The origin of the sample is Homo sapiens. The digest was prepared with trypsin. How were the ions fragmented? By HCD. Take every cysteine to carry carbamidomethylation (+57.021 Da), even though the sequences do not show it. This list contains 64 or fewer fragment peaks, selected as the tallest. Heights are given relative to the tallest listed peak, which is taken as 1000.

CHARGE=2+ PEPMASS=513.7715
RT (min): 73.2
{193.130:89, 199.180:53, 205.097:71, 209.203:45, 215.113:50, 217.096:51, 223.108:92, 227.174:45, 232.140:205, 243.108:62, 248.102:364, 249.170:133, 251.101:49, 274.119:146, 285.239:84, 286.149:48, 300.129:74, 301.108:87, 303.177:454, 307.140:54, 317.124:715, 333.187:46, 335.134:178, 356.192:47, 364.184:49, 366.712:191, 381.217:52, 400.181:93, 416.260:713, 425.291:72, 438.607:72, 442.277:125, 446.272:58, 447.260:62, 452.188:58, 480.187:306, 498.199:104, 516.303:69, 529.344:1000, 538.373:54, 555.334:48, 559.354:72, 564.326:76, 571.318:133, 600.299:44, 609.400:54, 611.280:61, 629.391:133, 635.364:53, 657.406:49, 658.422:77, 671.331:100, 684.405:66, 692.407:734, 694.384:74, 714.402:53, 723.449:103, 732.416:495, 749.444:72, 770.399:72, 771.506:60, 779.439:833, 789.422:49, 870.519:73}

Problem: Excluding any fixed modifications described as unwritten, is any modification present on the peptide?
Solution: Yes. Modification(s): carbamylation on the N-terminus.

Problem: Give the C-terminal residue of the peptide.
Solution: It is arginine (R).

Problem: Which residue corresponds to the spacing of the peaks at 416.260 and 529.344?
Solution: Peak-to-peak difference 113.084; matches leucine or isoleucine (L/I), residue mass 113.084.

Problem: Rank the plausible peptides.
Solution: (carb)-GFSYLLAGR (very strong)

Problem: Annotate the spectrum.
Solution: [(199.180, "internal LL-CO"), (215.113, "y2-NH3"), (223.108, "internal SY-CO"), (227.174, "internal LL"), (232.140, "y2"), (248.102, "b2"), (251.101, "internal SY"), (286.149, "y3-NH3"), (303.177, "y3"), (307.140, "a3"), (317.124, "b3-H2O"), (335.134, "b3"), (364.184, "internal SYL"), (381.217, "y7-H2O++"), (416.260, "y4"), (480.187, "b4-H2O"), (498.199, "b4"), (529.344, "y5"), (611.280, "b5"), (692.407, "y6"), (779.439, "y7")]

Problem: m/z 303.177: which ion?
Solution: m/z 303.177, ion y3, the last 3 residues (AGR), charge 1+.

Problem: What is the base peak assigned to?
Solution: m/z 529.344 = y5; the last 5 residues (LLAGR), charge 1+.

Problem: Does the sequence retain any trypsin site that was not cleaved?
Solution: Count: 0.

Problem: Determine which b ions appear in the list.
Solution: b2, b3, b4 and b5.